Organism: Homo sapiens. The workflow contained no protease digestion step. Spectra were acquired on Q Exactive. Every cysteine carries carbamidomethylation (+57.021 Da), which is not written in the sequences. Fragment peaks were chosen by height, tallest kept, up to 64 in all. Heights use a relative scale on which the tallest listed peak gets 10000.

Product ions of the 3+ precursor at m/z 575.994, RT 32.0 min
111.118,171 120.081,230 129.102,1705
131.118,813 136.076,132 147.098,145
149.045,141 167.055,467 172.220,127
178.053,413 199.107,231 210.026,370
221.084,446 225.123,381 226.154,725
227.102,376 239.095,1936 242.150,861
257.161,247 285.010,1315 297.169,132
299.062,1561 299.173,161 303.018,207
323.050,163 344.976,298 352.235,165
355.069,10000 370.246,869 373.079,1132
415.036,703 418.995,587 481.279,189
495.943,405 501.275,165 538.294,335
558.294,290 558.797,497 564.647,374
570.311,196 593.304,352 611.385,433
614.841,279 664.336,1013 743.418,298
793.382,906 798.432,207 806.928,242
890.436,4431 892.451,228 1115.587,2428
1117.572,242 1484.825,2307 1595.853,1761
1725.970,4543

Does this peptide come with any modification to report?
No, nothing to report.

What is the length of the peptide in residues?
16 residues long.

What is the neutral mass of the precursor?
1724.960 Da, from (m/z − 1.00728) × 3.

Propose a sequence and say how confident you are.
LQGAKIPKPEASFSPR
Confidence: 99%

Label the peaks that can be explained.
120.081: immonium F; 225.123: b2-17; 242.150: b2; 257.161: internal GAK; 299.173: b3; 370.246: internal GAKI; 481.279: b5-17; 558.294: y10^2; 570.311: p-17^3; 593.304: y5; 611.385: b6; 614.841: y11^2; 664.336: y6; 793.382: y7; 798.432: y15-17^2; 806.928: y15^2; 890.436: y8; 1115.587: y10; 1484.825: y14; 1595.853: y15-17; 1725.970: p

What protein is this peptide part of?
Inter-alpha-trypsin inhibitor heavy chain H4 (ITIH4, Q14624), residues 629 to 644.

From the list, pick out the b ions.
b2, b3 and b6.

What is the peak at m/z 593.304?
The signal at m/z 593.304 corresponds to y5, namely the last 5 residues (SFSPR), charge 1+.

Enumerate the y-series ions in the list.
y5, y6, y7, y8, y10, y11, y14 and y15.